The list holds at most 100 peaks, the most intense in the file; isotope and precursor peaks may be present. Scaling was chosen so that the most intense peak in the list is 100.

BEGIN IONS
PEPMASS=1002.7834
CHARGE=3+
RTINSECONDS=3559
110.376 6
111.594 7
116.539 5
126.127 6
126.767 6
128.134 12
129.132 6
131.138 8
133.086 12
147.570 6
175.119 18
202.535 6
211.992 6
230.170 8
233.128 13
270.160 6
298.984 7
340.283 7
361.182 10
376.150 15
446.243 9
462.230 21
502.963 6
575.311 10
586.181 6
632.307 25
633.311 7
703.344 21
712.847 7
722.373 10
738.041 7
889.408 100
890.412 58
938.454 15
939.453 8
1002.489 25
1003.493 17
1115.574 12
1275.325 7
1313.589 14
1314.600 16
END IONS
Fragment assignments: 126.127 reporter, 128.134 reporter, 129.132 reporter, 131.138 reporter, 175.119 y1, 230.170 cleaved tag, 361.182 y3, 376.150 DPY internal, 446.243 b2, 462.230 y4, 575.311 y5, 632.307 b4, 633.311 b4 13C, 703.344 b5, 722.373 y6, 889.408 b7, 890.412 b7 13C, 938.454 y8, 939.453 y8 13C, 1115.574 b9, 1313.589 y11, 1314.600 y11 13C
Rank 1: (+229.16)-TDADAADLITSDC(+57.02)DPYDSEFITGER
Match probability: 0.99
Mods: a TMT 6/10/11-plex tag on the N-terminus and carbamidomethylation on C13 | Calculated mass: 3005.3287 Da | Mass error: -0.1 ppm | Share of listed intensity explained: 72% | Bonds covered: 12 of 24 | Residues the ladder does not order: T1-D2, A3-D4, A6-D7, T10-D14, P15-D17, S18-E19, G23-E24

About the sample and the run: The digesting enzyme was trypsin.